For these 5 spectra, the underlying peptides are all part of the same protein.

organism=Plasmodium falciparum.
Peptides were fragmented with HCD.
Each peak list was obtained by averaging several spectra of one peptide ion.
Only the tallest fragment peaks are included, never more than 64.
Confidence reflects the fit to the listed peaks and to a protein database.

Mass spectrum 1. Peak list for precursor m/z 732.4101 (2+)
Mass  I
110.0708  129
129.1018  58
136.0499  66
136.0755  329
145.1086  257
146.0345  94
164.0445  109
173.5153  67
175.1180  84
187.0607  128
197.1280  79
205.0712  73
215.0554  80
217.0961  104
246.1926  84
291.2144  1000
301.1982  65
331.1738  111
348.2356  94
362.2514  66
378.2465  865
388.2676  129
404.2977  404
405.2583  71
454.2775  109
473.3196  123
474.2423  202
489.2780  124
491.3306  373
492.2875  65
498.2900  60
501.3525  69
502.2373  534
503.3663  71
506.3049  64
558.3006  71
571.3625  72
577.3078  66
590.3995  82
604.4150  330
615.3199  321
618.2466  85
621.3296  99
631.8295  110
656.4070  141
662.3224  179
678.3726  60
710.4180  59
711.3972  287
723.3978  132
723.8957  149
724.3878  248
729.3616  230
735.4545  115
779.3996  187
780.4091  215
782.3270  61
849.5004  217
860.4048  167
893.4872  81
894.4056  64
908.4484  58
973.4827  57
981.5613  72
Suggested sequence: [iTRAQ4plex]-NNEINMLLSK[iTRAQ4plex] (prob. 99%)
Peak labels: [(291.2144, "y1"), (378.2465, "y2"), (491.3306, "y3"), (604.4150, "y4"), (735.4545, "y5"), (849.5004, "y6"), (502.2373, "b3"), (615.3199, "b4"), (729.3616, "b5"), (860.4048, "b6"), (973.4827, "b7"), (473.3196, "y3-18"), (474.2423, "a3"), (723.3978, "p-18(2+)"), (723.8957, "p-17(2+)"), (145.1086, "intact tag"), (724.3878, "p-17(2+) 13C")]

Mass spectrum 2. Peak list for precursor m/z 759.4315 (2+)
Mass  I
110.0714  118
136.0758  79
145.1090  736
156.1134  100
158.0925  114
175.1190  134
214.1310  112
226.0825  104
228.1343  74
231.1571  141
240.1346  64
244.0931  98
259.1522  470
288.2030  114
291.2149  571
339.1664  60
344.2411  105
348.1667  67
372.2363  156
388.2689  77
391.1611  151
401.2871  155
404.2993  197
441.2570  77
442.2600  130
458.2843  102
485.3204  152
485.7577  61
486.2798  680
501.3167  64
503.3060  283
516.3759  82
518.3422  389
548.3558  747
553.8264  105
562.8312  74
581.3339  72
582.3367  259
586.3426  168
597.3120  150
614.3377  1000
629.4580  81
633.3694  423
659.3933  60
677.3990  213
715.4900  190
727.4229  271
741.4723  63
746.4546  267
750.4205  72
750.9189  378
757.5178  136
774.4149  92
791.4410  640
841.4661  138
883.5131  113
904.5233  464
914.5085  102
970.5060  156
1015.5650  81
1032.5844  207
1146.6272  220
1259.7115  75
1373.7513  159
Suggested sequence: [iTRAQ4plex]-NINQINEFILR (prob. 99%)
Peak labels: [(175.1190, "y1"), (288.2030, "y2"), (401.2871, "y3"), (548.3558, "y4"), (677.3990, "y5"), (791.4410, "y6"), (904.5233, "y7"), (1032.5844, "y8"), (1146.6272, "y9"), (1259.7115, "y10"), (259.1522, "b1"), (372.2363, "b2"), (486.2798, "b3"), (614.3377, "b4"), (727.4229, "b5"), (841.4661, "b6"), (970.5060, "b7"), (158.0925, "y1-17"), (659.3933, "y5-18"), (774.4149, "y6-17"), (1015.5650, "y8-17"), (597.3120, "b4-17"), (231.1571, "a1"), (344.2411, "a2"), (458.2843, "a3"), (586.3426, "a4"), (750.4205, "p-18(2+)"), (750.9189, "p-17(2+)"), (226.0825, "int. NE-18"), (228.1343, "int. IN"), (244.0931, "int. NE"), (391.1611, "int. NEF"), (145.1090, "intact tag")]

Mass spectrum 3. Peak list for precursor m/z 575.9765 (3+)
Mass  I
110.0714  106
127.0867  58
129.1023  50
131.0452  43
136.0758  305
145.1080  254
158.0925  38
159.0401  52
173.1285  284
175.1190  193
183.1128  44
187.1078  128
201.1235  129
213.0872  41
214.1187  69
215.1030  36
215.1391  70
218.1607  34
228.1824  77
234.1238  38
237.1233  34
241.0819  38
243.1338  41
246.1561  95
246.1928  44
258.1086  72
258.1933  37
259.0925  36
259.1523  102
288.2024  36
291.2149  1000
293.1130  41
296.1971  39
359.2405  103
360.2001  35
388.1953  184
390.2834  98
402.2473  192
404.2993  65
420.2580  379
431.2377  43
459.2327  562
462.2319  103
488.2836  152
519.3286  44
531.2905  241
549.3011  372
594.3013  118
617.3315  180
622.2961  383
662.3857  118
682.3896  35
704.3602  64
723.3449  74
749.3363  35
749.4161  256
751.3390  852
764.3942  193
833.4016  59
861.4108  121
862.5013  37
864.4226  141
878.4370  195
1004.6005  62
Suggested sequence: [iTRAQ4plex]-NEAYEIISIEEK[iTRAQ4plex] (prob. 99%)
Peak labels: [(291.2149, "y1"), (420.2580, "y2"), (549.3011, "y3"), (662.3857, "y4"), (749.4161, "y5"), (862.5013, "y6"), (259.1523, "b1"), (388.1953, "b2"), (459.2327, "b3"), (622.2961, "b4"), (751.3390, "b5"), (864.4226, "b6"), (402.2473, "y2-18"), (531.2905, "y3-18"), (360.2001, "a2"), (431.2377, "a3"), (594.3013, "a4"), (723.3449, "a5"), (173.1285, "int. IS-28"), (183.1128, "int. IS-18"), (201.1235, "int. IS"), (215.1391, "int. EI-28"), (241.0819, "int. EE-18"), (243.1338, "int. EI"), (259.0925, "int. EE"), (293.1130, "int. YE"), (136.0758, "Y immonium"), (145.1080, "intact tag")]

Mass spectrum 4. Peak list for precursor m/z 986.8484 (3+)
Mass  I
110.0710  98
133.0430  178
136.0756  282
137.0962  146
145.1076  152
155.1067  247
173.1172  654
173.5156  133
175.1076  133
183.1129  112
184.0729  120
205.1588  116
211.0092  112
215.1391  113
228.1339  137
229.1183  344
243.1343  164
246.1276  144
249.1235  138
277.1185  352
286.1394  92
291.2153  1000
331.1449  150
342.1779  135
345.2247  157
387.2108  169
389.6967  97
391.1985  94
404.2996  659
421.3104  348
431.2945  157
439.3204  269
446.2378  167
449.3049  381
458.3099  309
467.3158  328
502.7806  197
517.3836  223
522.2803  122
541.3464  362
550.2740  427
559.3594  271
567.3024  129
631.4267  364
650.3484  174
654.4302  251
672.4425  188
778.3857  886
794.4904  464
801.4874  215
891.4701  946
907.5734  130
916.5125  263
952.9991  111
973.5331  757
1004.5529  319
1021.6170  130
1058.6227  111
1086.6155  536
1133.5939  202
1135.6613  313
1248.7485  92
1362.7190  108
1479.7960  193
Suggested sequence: [iTRAQ4plex]-NQYVELLESC[Carbamidomethyl]GLC[Carbamidomethyl]INNLYNIIK[iTRAQ4plex] (prob. 99%)
Peak labels: [(291.2153, "y1"), (404.2996, "y2"), (517.3836, "y3"), (631.4267, "y4"), (794.4904, "y5"), (907.5734, "y6"), (1021.6170, "y7"), (1135.6613, "y8"), (1248.7485, "y9"), (387.2108, "b2"), (550.2740, "b3"), (778.3857, "b5"), (891.4701, "b6"), (1004.5529, "b7"), (1133.5939, "b8"), (522.2803, "a3"), (215.1391, "int. EL-28"), (228.1339, "int. IN"), (229.1183, "int. VE"), (243.1343, "int. EL"), (331.1449, "int. C[Carbamidomethyl]GL"), (342.1779, "int. INN"), (391.1985, "int. QYV"), (133.0430, "C(cam) immonium"), (136.0756, "Y immonium"), (145.1076, "intact tag")]

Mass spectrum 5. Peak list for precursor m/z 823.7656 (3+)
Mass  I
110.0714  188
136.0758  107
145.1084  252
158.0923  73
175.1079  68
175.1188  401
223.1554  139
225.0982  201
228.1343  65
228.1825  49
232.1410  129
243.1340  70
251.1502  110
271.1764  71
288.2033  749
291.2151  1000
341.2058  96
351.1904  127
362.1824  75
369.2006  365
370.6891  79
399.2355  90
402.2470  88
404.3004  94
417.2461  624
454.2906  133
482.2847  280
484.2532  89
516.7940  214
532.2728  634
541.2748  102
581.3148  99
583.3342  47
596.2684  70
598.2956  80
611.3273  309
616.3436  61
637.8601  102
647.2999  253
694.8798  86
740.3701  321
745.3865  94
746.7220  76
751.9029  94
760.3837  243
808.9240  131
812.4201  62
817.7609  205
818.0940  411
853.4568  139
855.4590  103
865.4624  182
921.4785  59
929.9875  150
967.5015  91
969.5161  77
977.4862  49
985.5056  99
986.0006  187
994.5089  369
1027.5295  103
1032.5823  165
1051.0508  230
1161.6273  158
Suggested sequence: [iTRAQ4plex]-SHIEELNNNIEK[iTRAQ4plex]IDDELR (prob. 99%)
Peak labels: [(175.1188, "y1"), (288.2033, "y2"), (417.2461, "y3"), (532.2728, "y4"), (647.2999, "y5"), (760.3837, "y6"), (1032.5823, "y7"), (516.7940, "y7(2+)"), (1161.6273, "y8"), (581.3148, "y8(2+)"), (637.8601, "y9(2+)"), (694.8798, "y10(2+)"), (751.9029, "y11(2+)"), (808.9240, "y12(2+)"), (865.4624, "y13(2+)"), (929.9875, "y14(2+)"), (994.5089, "y15(2+)"), (1051.0508, "y16(2+)"), (746.7220, "y17(3+)"), (232.1410, "b1"), (369.2006, "b2"), (482.2847, "b3"), (611.3273, "b4"), (740.3701, "b5"), (370.6891, "b5(2+)"), (853.4568, "b6"), (967.5015, "b7"), (484.2532, "b7(2+)"), (541.2748, "b8(2+)"), (598.2956, "b9(2+)"), (855.4590, "b12(2+)"), (969.5161, "b14(2+)"), (158.0923, "y1-17"), (271.1764, "y2-17"), (399.2355, "y3-18"), (921.4785, "y14-17(2+)"), (985.5056, "y15-18(2+)"), (986.0006, "y15-17(2+)"), (351.1904, "b2-18"), (341.2058, "a2"), (454.2906, "a3"), (583.3342, "a4"), (817.7609, "p-18(3+)"), (818.0940, "p-17(3+)"), (223.1554, "int. HI-28"), (228.1343, "int. LN"), (243.1340, "int. IE"), (251.1502, "int. HI"), (402.2470, "int. EK[iTRAQ4plex]"), (616.3436, "int. K[iTRAQ4plex]IDD"), (110.0714, "H immonium"), (145.1084, "intact tag")]

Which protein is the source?
Structural maintenance of chromosomes protein 3 homolog (PFD0685c, Q8I1U7).

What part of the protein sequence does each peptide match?
NQYVELLESCGLCINNLYNIIK (114-135), NINQINEFILR (324-334), NNEINMLLSK (357-366), SHIEELNNNIEKIDDELR (682-699), NEAYEIISIEEK (1177-1188).

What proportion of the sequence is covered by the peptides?
Of 1193 residues, they cover 73 (6%).